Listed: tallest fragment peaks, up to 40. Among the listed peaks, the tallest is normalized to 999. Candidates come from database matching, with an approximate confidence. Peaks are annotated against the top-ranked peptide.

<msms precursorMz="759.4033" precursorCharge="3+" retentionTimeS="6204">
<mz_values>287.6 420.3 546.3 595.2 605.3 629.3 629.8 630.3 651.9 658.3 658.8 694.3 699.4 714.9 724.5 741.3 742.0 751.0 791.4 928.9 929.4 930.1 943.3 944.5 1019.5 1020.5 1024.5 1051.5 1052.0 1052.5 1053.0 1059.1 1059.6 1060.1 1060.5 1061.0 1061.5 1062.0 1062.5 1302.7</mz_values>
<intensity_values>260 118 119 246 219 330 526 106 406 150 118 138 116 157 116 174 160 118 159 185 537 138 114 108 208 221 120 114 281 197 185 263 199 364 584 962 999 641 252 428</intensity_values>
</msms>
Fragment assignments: [(287.6, "y4^2"), (629.8, "y11^2"), (929.4, "y17^2"), (420.3, "b1"), (605.3, "b4"), (791.4, "b5"), (1019.5, "b7"), (658.8, "b10^2"), (1052.0, "b17^2")]
Sequence: [TMTpro]-DGGAWLDALLTGLDENRR (prob. 90%)
PTMs: a TMTpro tag on the N-terminus; Chemical formula: C92[13C]7H159N27[15N]2O32; Error: -0.0 ppm; Source protein: cysteine-S-conjugate beta-lyase (KY5_7927c, A0A291QNB3); Protein positions: 291-308; Species: Streptomyces formicae; Neutral mass: 2275.188 Da

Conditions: In terms of species, the sample is from Streptomyces formicae. Experimental condition: material: whole-cell biomass; medium: SFM agar; time: 5 days growth. The proteins were cleaved with trypsin. Mass spectrometer Orbitrap Eclipse, fragmentation CID. Expect fragment mass errors of up to 0.5 m/z.